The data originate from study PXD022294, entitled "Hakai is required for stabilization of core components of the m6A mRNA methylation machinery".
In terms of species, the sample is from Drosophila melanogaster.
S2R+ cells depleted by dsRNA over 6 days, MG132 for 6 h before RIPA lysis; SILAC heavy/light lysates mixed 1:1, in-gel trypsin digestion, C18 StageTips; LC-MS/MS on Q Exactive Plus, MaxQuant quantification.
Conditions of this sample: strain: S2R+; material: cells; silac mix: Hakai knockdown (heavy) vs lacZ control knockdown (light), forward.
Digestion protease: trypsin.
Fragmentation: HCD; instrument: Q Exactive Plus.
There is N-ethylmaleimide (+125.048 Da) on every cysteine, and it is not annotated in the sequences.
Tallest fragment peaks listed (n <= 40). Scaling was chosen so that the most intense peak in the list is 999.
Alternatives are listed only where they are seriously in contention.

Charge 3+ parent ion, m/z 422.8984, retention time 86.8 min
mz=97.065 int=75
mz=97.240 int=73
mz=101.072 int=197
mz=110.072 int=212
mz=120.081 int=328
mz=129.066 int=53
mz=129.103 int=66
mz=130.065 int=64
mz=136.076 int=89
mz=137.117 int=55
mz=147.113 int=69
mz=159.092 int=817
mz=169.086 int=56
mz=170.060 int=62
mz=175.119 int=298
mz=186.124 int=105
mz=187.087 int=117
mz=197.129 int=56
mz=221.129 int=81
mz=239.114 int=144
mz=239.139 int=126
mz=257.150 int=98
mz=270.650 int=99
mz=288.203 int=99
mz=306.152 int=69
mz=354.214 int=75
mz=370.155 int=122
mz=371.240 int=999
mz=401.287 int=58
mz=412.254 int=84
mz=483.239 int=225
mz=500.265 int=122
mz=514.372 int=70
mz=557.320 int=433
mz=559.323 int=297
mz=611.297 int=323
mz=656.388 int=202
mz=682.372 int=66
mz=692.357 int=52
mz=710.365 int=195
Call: HTMLQVWPVR, near certain
Mods: none | Calculated monoisotopic mass: 1265.6703 Da | Cleavages seen: 7 of 9 | Observed mass: 1265.673 Da | Residues whose order the peaks leave open: H1-T2, P8-V9
Marked peaks: 175.119 y1; 371.240 y3; 186.124 y3^2; 557.320 y4; 656.388 y5; 239.114 b2; 370.155 b3; 483.239 b4; 611.297 b5; 306.152 b5^2; 710.365 b6; 354.214 y3-NH3; 270.650 y4-NH3^2; 692.357 b6-H2O; 682.372 a6; 197.129 PV internal; 101.072 Q immonium; 110.072 H immonium; 159.092 W immonium